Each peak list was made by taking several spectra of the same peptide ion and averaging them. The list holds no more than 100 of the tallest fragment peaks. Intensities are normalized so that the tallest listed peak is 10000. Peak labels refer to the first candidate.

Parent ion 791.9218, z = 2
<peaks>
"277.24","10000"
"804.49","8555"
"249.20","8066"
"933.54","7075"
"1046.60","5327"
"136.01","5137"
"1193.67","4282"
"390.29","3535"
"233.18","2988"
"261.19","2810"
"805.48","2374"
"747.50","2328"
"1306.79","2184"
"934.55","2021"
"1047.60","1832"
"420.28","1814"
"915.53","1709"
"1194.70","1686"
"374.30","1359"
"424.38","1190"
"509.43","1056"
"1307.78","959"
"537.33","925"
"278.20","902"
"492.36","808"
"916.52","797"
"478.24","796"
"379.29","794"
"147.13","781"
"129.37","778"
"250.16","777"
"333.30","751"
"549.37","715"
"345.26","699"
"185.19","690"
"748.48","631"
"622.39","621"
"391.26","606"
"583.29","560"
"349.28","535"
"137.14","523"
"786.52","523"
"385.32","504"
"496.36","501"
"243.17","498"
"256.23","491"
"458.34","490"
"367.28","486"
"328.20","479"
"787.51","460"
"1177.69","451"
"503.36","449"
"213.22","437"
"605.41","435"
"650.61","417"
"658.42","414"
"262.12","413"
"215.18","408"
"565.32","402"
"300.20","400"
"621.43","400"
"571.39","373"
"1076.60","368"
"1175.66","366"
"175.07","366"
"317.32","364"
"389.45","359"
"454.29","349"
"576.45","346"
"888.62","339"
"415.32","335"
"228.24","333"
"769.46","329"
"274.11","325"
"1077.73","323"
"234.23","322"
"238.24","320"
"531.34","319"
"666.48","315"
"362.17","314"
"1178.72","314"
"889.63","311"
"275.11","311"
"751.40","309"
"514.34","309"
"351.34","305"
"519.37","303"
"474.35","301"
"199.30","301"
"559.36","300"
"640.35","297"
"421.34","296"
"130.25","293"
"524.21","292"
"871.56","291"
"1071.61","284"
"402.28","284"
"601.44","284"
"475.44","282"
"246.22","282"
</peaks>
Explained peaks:
ion	m/z
b2	277.24
y8	804.49
a2	249.20
y9	933.54
y10	1046.60
imm Y	136.01
y11	1193.67
b3	390.29
y8 isotope	805.48
y7	747.50
y12	1306.79
y9 isotope	934.55
y10 isotope	1047.60
y4	420.28
b8-18 or y9-18	915.53
y11 isotope	1194.70
y7^2+	374.30
a4	509.43
y12 isotope	1307.78
b4	537.33
y1	147.13
y3	333.30
y5	549.37
y7 isotope	748.48
a5	622.39
b3 isotope	391.26
y8-18	786.52
y11-18	1175.66
y2-18	228.24
y5-18	531.34
b4-18	519.37
y4 isotope	421.34
y4-18	402.28
y2	246.22
Potential peptides:
  LYLFIEGPTESSVK [99%]
Mods: none | Formula: C74H115N15O23 | Monoisotopic mass: 1581.8290 Da

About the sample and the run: This one is from Zea mays. Fragmentation mode: HCD. The fragment scans are low resolution (about ±0.5 m/z).